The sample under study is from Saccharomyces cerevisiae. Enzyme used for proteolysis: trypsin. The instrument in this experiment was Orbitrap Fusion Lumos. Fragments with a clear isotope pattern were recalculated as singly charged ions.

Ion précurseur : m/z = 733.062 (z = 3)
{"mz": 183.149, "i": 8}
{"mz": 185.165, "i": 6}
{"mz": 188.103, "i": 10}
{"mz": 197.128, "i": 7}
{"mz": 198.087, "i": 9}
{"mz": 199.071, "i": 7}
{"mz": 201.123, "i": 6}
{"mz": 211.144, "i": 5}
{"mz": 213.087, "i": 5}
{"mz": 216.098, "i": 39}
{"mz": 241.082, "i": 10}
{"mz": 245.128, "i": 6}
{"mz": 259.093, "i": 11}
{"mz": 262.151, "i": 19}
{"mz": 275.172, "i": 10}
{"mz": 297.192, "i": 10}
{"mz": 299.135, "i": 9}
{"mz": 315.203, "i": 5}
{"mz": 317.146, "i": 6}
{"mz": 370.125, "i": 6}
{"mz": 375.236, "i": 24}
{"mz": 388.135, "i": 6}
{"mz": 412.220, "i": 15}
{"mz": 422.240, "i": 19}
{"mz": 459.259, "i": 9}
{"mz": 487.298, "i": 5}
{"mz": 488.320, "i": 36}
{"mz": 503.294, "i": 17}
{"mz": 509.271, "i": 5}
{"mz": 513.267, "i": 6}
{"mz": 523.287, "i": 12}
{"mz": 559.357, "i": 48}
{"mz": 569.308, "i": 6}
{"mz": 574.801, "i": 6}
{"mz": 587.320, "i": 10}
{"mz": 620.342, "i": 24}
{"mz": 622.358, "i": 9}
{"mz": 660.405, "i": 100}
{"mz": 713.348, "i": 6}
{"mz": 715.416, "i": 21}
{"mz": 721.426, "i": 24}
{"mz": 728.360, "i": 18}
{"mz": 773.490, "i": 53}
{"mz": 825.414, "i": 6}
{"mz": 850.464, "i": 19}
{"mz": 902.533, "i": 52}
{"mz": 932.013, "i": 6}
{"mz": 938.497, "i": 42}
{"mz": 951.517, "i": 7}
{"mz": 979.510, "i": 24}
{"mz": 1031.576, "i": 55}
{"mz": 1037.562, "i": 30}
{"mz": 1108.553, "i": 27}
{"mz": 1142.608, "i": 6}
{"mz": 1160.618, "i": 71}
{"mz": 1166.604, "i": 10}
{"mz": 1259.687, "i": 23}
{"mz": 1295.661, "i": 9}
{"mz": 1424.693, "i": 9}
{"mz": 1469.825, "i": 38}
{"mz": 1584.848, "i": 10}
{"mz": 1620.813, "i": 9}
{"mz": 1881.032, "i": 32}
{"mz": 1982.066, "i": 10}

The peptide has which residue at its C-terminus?
Arginine, i.e. R.

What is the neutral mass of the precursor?
With 1.00728 as the proton mass, (m/z − 1.00728) × 3 = 2196.164 Da.

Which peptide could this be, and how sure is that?
NTTPAKDPLVEEELTALLSR [high, 99%]

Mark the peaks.
- y2, 262.151
- y3, 375.236
- y4, 488.320
- y5, 559.357
- y6, 660.405
- y7, 773.490
- y8, 902.533
- y9, 1031.576
- y10, 1160.618
- y11, 1259.687
- y13, 1469.825
- y14, 1584.848
- y17, 1881.032
- b2, 216.098
- b3, 317.146
- b7, 728.360
- b8, 825.414
- b9, 938.497
- b10, 1037.562
- b11, 1166.604
- b12, 1295.661
- b13, 1424.693
- y2-NH3, 245.128
- y10-H2O, 1142.608
- y17-H2O^2, 932.013
- b2-H2O, 198.087
- b2-NH3, 199.071
- b3-H2O, 299.135
- b11-H2O^2, 574.801
- b15-H2O, 1620.813
- a2, 188.103
- internal-PL-CO, 183.149
- internal-LS, 201.123
- internal-PL, 211.144
- internal-DP, 213.087
- internal-EE-H2O, 241.082
- internal-EE, 259.093
- internal-PAK, 297.192
- internal-EEE-H2O, 370.125
- internal-EEE, 388.135
- internal-PAKD, 412.220
- internal-PAKDP, 509.271
- internal-PAKDPL, 622.358

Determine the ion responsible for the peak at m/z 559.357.
The ion y5 accounts for m/z 559.357: the last 5 residues (ALLSR), charge 1+.

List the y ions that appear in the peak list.
y2, y3, y4, y5, y6, y7, y8, y9, y10, y11, y13, y14 and y17.

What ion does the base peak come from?
Identity of m/z 660.405: y6 - the last 6 residues (TALLSR), charge 1+.